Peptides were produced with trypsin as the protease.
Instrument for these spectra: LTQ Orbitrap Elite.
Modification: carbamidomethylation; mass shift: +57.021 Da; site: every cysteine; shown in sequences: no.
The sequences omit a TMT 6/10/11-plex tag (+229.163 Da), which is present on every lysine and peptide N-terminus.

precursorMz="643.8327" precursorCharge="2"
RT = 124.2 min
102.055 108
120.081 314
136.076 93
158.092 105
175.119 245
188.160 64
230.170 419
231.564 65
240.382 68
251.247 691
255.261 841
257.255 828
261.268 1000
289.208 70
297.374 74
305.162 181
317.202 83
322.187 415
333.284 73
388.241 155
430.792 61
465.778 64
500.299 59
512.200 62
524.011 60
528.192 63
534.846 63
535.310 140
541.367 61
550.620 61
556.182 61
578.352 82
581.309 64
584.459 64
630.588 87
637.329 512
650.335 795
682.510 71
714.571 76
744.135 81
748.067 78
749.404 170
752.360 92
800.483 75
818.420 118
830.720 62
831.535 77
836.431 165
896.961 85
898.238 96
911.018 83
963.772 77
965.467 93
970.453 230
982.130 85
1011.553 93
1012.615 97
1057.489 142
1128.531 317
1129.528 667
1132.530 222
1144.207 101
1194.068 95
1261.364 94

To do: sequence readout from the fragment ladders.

The precursor appears at m/z 643.8327 with charge 2+; its neutral mass is 1285.651 Da.

Start at 19.018 (water plus a proton) and follow the y series from the C-terminus:
y1 175.119: +156.101 = R
y2 322.187: +147.068 = F
y(n) 637.329: +315.142 = an unresolved gap
y(n) 752.360: +115.031 = D
y(n) 970.453: +218.093 = possibly A + F (order not shown)
Whole peptide (MH+) minus the last y ion: 316.21 = S with the terminal +229.16

With a proton (1.007) as the starting point, the b ladder from the N-terminus reads:
b1 317.202: +316.195 = S with the terminal +229.16
b2 388.241: +71.039 = A
b3 535.310: +147.069 = F
b4 650.335: +115.025 = D
b5 749.404: +99.069 = V
b6 836.431: +87.027 = S
b7 965.467: +129.036 = E
From the final b ion to the full peptide (MH+, water subtracted): 303.18 = possibly F + R (order not shown)

The peptide comes out as SAFDVSEFR, calculated mass 1285.651 Da.

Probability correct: 99%
Annotated peaks:
m/z 175.119: y1
m/z 322.187: y2
m/z 637.329: y5
m/z 752.360: y6
m/z 970.453: y8
m/z 317.202: b1
m/z 388.241: b2
m/z 535.310: b3
m/z 650.335: b4
m/z 749.404: b5
m/z 836.431: b6
m/z 965.467: b7
m/z 158.092: y1-NH3
m/z 305.162: y2-NH3
m/z 818.420: b6-H2O
m/z 289.208: a1
m/z 102.055: immonium E
m/z 120.081: immonium F
m/z 230.170: whole tag